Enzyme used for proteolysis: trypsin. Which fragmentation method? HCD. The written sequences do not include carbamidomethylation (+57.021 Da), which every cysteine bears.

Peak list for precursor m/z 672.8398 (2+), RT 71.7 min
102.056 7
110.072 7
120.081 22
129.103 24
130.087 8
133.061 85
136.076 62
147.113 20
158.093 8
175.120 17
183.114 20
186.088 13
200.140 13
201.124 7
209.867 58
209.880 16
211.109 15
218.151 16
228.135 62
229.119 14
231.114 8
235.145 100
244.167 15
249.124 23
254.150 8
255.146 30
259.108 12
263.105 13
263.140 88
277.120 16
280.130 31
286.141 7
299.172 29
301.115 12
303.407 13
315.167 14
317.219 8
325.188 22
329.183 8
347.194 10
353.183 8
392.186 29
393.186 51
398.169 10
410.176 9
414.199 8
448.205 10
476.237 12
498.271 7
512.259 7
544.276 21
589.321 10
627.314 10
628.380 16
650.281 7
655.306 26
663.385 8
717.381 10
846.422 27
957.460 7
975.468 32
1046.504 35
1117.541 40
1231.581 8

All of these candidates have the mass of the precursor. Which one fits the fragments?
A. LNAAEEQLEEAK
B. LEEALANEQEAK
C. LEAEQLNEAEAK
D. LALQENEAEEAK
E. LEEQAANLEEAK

The answer is LNAAEEQLEEAK, option A. Series b and y, matched ions: 13 for A, 4 for B, 4 for C, 5 for D and 6 for E.

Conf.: firm
Annotation: 102.056 = immonium E, 129.103 = y_1-H2O+, 130.087 = y_1-NH3+, 147.113 = y_1+, 200.140 = a_2+, 201.124 = y_2-NH3+, 211.109 = b_2-NH3+, 218.151 = y_2+, 228.135 = b_2+, 299.172 = b_3+, 329.183 = y_3-H2O+, 347.194 = y_3+, 353.183 = b_4-NH3+, 476.237 = y_4+, 589.321 = y_5+, 717.381 = y_6+, 846.422 = y_7+, 957.460 = y_8-H2O+, 975.468 = y_8+, 1046.504 = y_9+, 1117.541 = y_10+, 1231.581 = y_11+